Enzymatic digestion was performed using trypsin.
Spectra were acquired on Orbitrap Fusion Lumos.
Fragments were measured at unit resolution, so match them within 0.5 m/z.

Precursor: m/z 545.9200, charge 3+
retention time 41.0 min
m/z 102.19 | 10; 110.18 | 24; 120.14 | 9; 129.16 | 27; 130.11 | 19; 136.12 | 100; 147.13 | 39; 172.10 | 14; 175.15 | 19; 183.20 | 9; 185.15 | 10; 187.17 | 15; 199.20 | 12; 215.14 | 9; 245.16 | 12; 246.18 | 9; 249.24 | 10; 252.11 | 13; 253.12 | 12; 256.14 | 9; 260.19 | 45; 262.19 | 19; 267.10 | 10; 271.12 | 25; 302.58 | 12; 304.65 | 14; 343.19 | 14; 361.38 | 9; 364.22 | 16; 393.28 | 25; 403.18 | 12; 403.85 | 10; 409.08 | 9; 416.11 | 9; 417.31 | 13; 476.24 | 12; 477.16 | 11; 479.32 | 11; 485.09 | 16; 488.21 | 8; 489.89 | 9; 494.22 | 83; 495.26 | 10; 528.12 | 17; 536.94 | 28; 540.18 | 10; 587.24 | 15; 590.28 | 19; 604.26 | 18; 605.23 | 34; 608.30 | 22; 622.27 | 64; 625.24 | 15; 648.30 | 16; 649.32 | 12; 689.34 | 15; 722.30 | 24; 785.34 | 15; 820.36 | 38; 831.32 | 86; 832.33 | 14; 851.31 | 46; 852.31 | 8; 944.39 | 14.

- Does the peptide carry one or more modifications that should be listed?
  The answer is no.

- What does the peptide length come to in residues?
  13 residues.

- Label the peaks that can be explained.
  [(110.18, "immonium H"), (136.12, "immonium Y"), (175.15, "y1"), (199.20, "a2"), (245.16, "y2-NH3"), (262.19, "y2"), (304.65, "b5^2"), (364.22, "b3"), (393.28, "y3 or y6^2"), (417.31, "b7-H2O^2"), (476.24, "y4-H2O"), (479.32, "b4"), (494.22, "y4"), (495.26, "y4 iso1"), (540.18, "p-H2O^3"), (590.28, "b5-H2O"), (604.26, "y5-H2O"), (605.23, "y5-NH3"), (608.30, "b5"), (622.27, "y5"), (722.30, "b6"), (785.34, "y6"), (851.31, "b7"), (852.31, "b7 iso1")]

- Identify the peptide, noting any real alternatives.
  LLHDENEYQTMSR (0.99)

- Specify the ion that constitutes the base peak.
  At m/z 136.12 the ion is immonium Y, which denotes the immonium ion of tyrosine.